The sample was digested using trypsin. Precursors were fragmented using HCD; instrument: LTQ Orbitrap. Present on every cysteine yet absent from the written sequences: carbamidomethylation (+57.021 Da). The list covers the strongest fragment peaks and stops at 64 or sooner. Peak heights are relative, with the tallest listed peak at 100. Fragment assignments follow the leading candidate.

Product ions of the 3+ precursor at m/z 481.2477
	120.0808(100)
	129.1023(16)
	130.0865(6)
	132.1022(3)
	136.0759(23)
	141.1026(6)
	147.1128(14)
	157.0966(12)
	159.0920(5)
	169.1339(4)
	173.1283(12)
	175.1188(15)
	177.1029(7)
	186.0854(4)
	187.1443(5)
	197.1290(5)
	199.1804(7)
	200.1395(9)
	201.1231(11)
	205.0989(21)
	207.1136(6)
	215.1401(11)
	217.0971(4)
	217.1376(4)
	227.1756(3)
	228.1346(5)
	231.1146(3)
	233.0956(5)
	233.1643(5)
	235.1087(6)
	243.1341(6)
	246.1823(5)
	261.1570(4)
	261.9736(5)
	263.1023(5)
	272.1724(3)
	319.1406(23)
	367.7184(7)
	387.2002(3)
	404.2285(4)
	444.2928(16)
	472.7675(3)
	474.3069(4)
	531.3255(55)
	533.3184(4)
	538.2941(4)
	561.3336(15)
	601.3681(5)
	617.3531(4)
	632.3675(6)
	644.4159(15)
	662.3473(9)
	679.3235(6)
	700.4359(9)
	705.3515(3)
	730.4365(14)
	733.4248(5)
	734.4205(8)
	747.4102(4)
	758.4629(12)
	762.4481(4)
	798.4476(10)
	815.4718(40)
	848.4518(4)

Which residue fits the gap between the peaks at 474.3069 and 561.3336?
The peaks are 87.0267 apart, matching serine (S) with residue mass 87.0320.

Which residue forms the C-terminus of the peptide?
Residue: arginine (R).

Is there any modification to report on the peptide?
No, there is none to report.

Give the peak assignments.
- 120.0808: imm(F)
- 175.1188: y1
- 200.1395: b2
- 231.1146: b4-NH3++
- 474.3069: y4
- 561.3336: y5
- 632.3675: y6
- 679.3235: b6

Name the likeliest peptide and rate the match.
KAMFSNMASSLVR
Estimated confidence: firm

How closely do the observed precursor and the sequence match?
The calculated m/z equals 481.2479; accordingly, the error equals -0.3 ppm.

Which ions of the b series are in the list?
b2 and b6.